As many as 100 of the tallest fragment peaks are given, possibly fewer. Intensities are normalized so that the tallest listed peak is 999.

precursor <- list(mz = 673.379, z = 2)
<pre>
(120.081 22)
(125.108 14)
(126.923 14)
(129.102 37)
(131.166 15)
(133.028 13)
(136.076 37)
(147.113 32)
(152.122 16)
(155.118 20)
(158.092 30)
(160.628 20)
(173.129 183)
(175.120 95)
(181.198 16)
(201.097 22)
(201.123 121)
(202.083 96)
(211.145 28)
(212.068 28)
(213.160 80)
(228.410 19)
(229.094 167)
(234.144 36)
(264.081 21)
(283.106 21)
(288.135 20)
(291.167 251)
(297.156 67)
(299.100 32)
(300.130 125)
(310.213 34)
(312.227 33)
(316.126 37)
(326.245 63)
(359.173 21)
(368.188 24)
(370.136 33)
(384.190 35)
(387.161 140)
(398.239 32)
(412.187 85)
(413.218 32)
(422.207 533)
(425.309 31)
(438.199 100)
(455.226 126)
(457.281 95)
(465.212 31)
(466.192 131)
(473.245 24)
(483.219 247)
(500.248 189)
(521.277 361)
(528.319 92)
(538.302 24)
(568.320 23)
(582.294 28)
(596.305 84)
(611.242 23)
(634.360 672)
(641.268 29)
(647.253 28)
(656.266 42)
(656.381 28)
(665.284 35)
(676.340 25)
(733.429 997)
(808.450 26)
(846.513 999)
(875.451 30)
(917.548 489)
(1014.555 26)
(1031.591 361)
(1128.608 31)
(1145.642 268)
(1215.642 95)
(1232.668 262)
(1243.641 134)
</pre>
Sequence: LSNNALVLVMGSK
Probability correct: 99%
Also possible: none in contention
Modified residues: none; Theoretical neutral mass: 1344.7435 Da; Matched intensity: 81%; Bond coverage: 12 of 12; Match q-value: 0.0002; Neutral mass: 1344.743 Da
Explained peaks: 129.10 (y1-H2O); 147.11 (y1); 173.13 (a2); 201.10 (internal NN-CO); 201.12 (b2); 202.08 (internal SN); 213.16 (internal LV); 229.09 (internal NN); 234.14 (y2); 288.14 (internal VMG); 291.17 (y3); 297.16 (b3-H2O); 300.13 (internal NNA); 312.23 (internal VLV); 316.13 (internal SNN); 326.25 (internal LVL); 387.16 (internal SNNA); 398.24 (internal NALV); 412.19 (b4-NH3); 413.22 (internal NNAL); 422.21 (y4); 425.31 (internal LVLV); 483.22 (b5-NH3); 500.25 (b5); 521.28 (y5); 596.31 (b6-NH3); 634.36 (y6); 733.43 (y7); 808.45 (b8-NH3); 846.51 (y8); 917.55 (y9); 1031.59 (y10); 1128.61 (y11-NH3); 1145.64 (y11); 1215.64 (y12-NH3); 1232.67 (y12)

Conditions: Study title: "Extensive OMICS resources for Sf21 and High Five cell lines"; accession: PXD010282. Organisms in this study: Spodoptera frugiperda and Trichoplusia ni. Experimental condition: strain: High Five; material: cells; extract: tryptic peptides, high pH reversed-phase prefractionated; method: MaxQuant Andromeda peak list, HCD FTMS. Digestion enzyme: trypsin. These are deconvoluted peaks, so an ion of higher charge, the precursor included, can appear at its 1+ m/z.